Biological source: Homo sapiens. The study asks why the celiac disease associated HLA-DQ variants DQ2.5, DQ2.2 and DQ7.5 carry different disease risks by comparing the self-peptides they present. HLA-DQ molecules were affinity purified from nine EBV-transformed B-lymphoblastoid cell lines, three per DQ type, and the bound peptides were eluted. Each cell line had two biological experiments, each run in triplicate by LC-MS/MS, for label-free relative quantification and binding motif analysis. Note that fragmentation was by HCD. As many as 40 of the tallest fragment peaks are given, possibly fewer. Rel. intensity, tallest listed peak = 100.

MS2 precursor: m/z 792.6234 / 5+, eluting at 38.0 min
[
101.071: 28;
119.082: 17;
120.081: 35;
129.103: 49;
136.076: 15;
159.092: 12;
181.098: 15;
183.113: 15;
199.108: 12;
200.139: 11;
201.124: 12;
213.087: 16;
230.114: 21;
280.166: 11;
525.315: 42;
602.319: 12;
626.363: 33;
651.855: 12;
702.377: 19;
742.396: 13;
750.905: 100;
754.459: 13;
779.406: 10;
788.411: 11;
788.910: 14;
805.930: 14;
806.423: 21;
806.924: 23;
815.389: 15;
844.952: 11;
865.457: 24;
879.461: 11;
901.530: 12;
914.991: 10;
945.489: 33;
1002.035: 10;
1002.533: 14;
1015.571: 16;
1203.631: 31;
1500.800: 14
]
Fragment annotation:
imm. Q 101.071
imm. F 120.081
internal PT-H2O 181.098
internal SL-H2O 183.113
internal PT 199.108
internal SL 201.124
b2 213.087
internal TQ 230.114
y5 525.315
y11++ 602.319
y6 626.363
y12++ 651.855
y13++ 702.377
y14-NH3++ 742.396
y14++ 750.905
y7 754.459
b14-H2O++ 779.406
b14++ 788.411
b14++ iso1 788.910
y15-H2O++ 805.930
y15-NH3++ 806.423
y15-NH3++ iso1 806.924
b15++ 844.952
y16++ 865.457
b16-H2O++ 879.461
y8 901.530
y17++ 914.991
b17++ 945.489
b18++ 1002.035
b18++ iso1 1002.533
y9 1015.571
y11 1203.631
y14 1500.800
Putative peptide: PDTKEMLKLLDFGSLSNLQVTQPTVGMNFKTPRGPV
Certainty: probable
Precursor error: +2.8 ppm | Explained intensity: 84% | Bonds covered: 16 of 35 | From protein: Small ribosomal subunit protein eS17 (RPS17, P08708) | Location: 100-135 | Organism: Homo sapiens | Neutral mass: 3958.081 Da